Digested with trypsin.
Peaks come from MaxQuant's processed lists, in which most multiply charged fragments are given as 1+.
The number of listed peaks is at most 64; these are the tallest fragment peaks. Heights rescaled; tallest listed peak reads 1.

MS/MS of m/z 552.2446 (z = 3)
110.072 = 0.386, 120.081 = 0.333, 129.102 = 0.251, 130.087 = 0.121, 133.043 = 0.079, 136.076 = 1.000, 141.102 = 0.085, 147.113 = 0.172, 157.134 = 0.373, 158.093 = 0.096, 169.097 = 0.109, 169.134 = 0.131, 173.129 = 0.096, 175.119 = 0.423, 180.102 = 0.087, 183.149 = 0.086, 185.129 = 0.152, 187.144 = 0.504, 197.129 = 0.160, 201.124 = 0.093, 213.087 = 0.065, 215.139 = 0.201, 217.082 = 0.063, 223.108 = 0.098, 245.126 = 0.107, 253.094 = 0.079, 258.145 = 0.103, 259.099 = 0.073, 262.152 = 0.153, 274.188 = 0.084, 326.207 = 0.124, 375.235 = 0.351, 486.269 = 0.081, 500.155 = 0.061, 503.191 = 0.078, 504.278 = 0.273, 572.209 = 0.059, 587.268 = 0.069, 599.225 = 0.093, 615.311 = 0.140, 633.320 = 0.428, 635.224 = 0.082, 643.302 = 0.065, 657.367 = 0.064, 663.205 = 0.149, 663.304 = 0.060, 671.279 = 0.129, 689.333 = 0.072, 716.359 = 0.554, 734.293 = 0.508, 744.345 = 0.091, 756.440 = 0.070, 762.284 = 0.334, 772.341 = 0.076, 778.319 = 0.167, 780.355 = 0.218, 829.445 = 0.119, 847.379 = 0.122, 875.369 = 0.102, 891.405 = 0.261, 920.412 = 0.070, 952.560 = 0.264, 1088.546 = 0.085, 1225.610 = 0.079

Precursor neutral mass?
Take the m/z, subtract 1.00728, multiply what remains by 3, and you get 1653.712 Da.

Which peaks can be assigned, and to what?
y1 +R	175.119
y2 +S	262.152
y3 +L	375.235
y4 +E	504.278
y5 +E	633.320
y6 +M[Oxidation]	780.355
b4	503.191
b6 +C[Carbamidomethyl]V	762.284
b7 +I	875.369
y1-NH3	158.093
y2-NH3	245.126
y4-H2O	486.269
y5-H2O	615.311
y6-CH4SO	716.359
y7-CH4SO	829.445
y9-CH4SO	1088.546
a2	223.108
a6	734.293
a7	847.379
int(SDHC[Carbamidomethyl])	500.155
H immonium	110.072
C(cam) immonium	133.043
Y immonium	136.076

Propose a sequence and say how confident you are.
YSDHC[Carbamidomethyl]VIM[Oxidation]EELSR (99%)

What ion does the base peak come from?
The peak at m/z 136.076 is the ion Y immonium, which here means the immonium ion of tyrosine.

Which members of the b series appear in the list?
b4, b6 and b7.

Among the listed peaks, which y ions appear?
y1, y2, y3, y4, y5 and y6.

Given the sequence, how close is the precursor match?
The mass error is -0.4 ppm, as the calculated m/z is 552.2448.